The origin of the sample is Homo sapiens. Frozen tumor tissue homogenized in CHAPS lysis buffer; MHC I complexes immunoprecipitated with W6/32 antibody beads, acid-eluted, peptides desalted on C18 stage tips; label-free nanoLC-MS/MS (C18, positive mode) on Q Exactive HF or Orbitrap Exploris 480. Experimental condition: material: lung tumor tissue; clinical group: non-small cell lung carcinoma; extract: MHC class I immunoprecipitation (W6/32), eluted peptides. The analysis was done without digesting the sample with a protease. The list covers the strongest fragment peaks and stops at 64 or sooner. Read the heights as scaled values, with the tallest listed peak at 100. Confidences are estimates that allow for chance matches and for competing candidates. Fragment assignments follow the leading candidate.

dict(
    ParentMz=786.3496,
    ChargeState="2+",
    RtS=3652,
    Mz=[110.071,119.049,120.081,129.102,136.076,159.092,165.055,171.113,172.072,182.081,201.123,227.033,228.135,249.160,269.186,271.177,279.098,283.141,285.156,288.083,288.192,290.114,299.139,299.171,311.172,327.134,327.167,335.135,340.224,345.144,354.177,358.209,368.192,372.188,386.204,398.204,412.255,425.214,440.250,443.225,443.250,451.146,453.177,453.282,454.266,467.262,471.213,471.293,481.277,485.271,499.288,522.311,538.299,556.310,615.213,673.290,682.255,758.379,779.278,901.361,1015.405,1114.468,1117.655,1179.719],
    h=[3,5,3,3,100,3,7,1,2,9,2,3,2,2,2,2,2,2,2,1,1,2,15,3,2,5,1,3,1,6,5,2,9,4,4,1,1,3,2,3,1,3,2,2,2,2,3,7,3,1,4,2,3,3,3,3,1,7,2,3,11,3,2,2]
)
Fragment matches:
182.081,y1+ +Y
345.144,y2+ +Y
471.213,b3+ +WFH
901.361,b8+
1015.405,b9+ +N
1114.468,b10+ +V
327.134,y2-H2O+
172.072,GN internal
110.071,immonium H
120.081,immonium F
136.076,immonium Y
159.092,immonium W
Peptide candidates: {"WFHSNDGGNVLYY": "confident"}
Chemical formula: C74H94N18O21
Theoretical neutral mass: 1570.6841 Da
Precursor mass error: +0.4 ppm
Explained intensity: 49%
Bond coverage: 6 of 12
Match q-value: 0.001
Protein's organism: Homo sapiens